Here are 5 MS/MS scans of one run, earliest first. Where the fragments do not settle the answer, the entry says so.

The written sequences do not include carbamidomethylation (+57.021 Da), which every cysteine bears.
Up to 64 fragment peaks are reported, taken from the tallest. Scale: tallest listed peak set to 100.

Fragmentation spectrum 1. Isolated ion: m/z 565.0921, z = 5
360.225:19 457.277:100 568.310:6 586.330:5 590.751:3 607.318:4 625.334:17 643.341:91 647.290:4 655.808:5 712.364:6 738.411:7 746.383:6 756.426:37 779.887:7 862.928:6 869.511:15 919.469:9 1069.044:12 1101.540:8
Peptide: not identified

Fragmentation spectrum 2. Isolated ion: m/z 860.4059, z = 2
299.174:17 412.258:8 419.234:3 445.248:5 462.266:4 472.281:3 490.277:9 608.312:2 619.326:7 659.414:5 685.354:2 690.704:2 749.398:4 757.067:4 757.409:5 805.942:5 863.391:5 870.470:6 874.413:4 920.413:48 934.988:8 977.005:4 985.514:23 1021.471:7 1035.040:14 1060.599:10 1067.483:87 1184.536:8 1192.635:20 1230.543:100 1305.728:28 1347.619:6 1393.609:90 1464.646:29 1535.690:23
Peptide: none found

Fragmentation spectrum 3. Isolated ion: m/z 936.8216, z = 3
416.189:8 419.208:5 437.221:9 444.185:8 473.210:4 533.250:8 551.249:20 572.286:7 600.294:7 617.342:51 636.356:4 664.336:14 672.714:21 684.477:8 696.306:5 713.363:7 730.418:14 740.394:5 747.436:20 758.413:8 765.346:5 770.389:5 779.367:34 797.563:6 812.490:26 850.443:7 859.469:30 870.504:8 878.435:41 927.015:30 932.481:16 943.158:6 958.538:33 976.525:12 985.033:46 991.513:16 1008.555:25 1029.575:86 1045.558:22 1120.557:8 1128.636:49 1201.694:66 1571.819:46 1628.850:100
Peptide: no reliable match

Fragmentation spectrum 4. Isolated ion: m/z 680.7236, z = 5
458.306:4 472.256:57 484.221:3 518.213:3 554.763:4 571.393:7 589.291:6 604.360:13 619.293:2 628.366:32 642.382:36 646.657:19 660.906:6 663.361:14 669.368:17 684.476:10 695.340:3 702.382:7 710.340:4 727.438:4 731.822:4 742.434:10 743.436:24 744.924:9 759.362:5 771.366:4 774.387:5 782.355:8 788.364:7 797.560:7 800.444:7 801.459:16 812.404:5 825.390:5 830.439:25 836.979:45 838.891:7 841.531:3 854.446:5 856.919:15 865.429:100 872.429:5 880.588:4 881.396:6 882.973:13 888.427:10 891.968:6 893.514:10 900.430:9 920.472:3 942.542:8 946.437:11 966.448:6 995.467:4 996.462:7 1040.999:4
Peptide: not identified

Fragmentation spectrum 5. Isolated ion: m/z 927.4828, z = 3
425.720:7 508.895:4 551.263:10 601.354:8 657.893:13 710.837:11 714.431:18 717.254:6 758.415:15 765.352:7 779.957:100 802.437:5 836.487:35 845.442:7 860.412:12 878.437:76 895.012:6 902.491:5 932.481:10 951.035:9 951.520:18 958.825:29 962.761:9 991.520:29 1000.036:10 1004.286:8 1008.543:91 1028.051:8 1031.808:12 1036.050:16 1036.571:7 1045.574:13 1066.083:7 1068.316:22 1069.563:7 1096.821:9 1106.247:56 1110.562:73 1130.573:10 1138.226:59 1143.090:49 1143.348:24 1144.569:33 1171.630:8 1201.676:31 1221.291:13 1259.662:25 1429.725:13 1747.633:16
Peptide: not identified

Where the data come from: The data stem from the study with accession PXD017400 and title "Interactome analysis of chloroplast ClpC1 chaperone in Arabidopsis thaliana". Species sampled: Arabidopsis thaliana. Sample conditions: material: rosette leaf, StrepTactin affinity eluate. The digest was prepared with trypsin. Instrument used: Q Exactive.